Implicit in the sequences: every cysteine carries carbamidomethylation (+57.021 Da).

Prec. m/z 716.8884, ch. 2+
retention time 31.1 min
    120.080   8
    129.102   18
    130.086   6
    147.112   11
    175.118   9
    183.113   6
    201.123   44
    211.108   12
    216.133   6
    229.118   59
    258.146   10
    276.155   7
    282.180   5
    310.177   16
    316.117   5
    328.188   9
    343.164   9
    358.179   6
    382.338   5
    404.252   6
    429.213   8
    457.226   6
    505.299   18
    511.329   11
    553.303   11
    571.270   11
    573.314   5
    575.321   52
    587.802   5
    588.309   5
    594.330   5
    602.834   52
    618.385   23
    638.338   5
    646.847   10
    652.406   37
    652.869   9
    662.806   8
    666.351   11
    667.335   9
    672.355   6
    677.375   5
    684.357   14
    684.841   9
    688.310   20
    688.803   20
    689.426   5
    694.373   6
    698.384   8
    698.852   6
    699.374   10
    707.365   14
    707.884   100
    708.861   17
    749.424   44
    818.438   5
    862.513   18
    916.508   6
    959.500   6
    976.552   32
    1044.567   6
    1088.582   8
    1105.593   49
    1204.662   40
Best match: EVVENIMLTKEK (almost certain)
Elemental formula: C62H109N15O21S
Share of listed intensity explained: 64%
Cleavages seen: 10 of 11
Neutral mass: 1431.762 Da
Interpreted peaks: 129.102: y1-H2O+, 130.086: y1-NH3+, 147.112: y1+, 201.123: a2+, 211.108: b2-H2O+, 229.118: b2+, 258.146: y2-H2O+, 276.155: y2+, 310.177: b3-H2O+, 328.188: b3+, 343.164: int(VEN), 404.252: y3+, 457.226: b4+, 505.299: y4+, 553.303: y9++, 571.270: b5+, 594.330: y10-NH3++, 602.834: y10++, 618.385: y5+, 666.351: b6-H2O+, 667.335: b6-NH3+, 684.357: b6+, 707.884: prec-H2O++, 749.424: y6+, 862.513: y7+, 976.552: y8+, 1105.593: y9+, 1204.662: y10+

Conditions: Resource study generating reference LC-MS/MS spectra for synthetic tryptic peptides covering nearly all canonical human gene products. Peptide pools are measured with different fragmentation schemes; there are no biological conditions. Sample details: run type: standard. Fragmentation = HCD. The sample consists of synthetic peptides.